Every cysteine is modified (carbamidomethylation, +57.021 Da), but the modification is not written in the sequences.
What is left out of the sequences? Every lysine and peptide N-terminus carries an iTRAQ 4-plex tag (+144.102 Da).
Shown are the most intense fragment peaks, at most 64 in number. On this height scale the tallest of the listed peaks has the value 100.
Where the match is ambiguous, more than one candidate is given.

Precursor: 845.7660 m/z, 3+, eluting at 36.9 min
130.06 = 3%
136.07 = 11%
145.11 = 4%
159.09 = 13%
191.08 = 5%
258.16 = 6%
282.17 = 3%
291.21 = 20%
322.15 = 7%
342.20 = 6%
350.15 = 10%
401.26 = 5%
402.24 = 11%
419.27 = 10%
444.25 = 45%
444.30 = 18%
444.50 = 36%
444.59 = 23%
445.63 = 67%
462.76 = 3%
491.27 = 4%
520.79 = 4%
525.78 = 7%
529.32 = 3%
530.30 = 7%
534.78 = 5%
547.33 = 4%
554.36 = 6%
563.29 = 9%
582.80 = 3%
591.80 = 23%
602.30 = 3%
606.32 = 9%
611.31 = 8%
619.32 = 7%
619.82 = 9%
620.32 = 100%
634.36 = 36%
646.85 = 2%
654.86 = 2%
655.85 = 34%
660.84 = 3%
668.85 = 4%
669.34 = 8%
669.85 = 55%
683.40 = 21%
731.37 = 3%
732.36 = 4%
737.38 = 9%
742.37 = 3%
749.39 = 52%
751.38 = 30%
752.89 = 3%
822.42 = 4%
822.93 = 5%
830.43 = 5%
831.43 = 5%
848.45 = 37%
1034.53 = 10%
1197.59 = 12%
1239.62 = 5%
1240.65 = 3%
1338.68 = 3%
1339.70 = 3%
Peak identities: 291.21 [y1]; 419.27 [y2]; 547.33 [y3]; 634.36 [y4]; 749.39 [y5]; 848.45 [y6]; 1034.53 [y7]; 1197.59 [y8]; 282.17 [b1]; 554.36 [b2]; 683.40 [b3]; 342.20 [b3++]; 462.76 [b6++]; 491.27 [b7++]; 534.78 [b8++]; 563.29 [b9++]; 591.80 [b10++]; 1239.62 [b11]; 620.32 [b11++]; 1338.68 [b12]; 669.85 [b12++]; 751.38 [b13++]; 401.26 [y2-H2O]; 402.24 [y2-NH3]; 529.32 [y3-H2O]; 530.30 [y3-NH3]; 731.37 [y5-H2O]; 732.36 [y5-NH3]; 831.43 [y6-NH3]; 525.78 [b8-H2O++]; 582.80 [b10-H2O++]; 611.31 [b11-H2O++]; 660.84 [b12-H2O++]; 742.37 [b13-H2O++]; 322.15 [internal YW-CO]; 350.15 [internal YW]; 136.07 [imm Y]; 159.09 [imm W]; 145.11 [intact tag]; 1339.70 [b12 isotope]
Peptide matches:
1) HKEPGSGSGGGVYWVDSQQK, probability 99%
Elemental formula: C103[13C]9H171N30[15N]3O34
Calculated mass: 2534.2879 Da
Precursor error: -4.6 ppm
Protein match: Exosome complex component RRP40 (EXOSC3, Q9NQT5)
Organism: Homo sapiens
Observed mass: 2534.276 Da
Residues whose order the peaks leave open: P4-S6

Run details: The sample under study is from Homo sapiens. Sample conditions: strain: HCT116; material: cells; health: colorectal cancer; itraq mix: metastatic clone (116, 117) vs non-metastatic parent clone (114, 115). Peptides were produced with trypsin as the protease. Measured on LTQ Orbitrap Velos.